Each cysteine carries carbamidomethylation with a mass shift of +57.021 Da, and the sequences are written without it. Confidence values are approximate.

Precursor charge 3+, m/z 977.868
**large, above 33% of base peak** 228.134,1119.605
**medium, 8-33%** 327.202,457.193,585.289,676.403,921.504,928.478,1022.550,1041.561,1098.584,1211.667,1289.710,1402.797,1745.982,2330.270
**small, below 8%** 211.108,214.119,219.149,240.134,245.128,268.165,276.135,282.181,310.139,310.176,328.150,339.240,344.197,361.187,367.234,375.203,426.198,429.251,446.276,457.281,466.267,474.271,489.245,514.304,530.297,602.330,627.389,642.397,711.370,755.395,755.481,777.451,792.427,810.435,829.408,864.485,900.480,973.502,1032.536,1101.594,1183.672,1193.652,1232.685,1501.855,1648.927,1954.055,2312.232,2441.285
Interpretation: INVFQPTEEKPFVLGLPTGSTPLGVYK
Confidence: firm
Theoretical neutral mass: 2930.5793 Da | Bond coverage: 18 of 26 | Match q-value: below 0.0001 | Protein match: Glucosamine-6-phosphate deaminase (nagB, A0A0B7GPS1)
Annotated peaks:
y11	1119.605
b2	228.134
y17	1745.982
y6	676.403
y22	2330.270
b3	327.202
y13	1289.710
y9	921.504
y10	1022.550
y14	1402.797
int(PTEEK)	585.289
int(PTEE)	457.193
y7	777.451
y11-18	1101.594
y4	466.267
y2	310.176
int(FQ)	276.135
b4	474.271
y23-17	2441.285
int(PFVLGL)	627.389
int(PFV)	344.197
b5	602.330
int(NVF)	361.187
int(NV)	214.119
y12	1232.685
a4	446.276
y8	864.485
int(NVFQ)	489.245
int(VFQ)	375.203
b2-17	211.108
int(PLGV)	367.234
int(PFVLG)	514.304
int(PTE-18)	310.139
y15	1501.855
int(PF)	245.128
int(PTE)	328.150
int(PLGVY)	530.297
int(PFVL)	457.281
int(GLP)	268.165
y16	1648.927

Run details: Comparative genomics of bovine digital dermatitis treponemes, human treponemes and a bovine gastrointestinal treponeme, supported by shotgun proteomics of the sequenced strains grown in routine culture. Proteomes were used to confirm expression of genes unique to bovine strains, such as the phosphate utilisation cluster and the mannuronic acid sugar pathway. Protein cleavage by trypsin. Instrument: Q Exactive.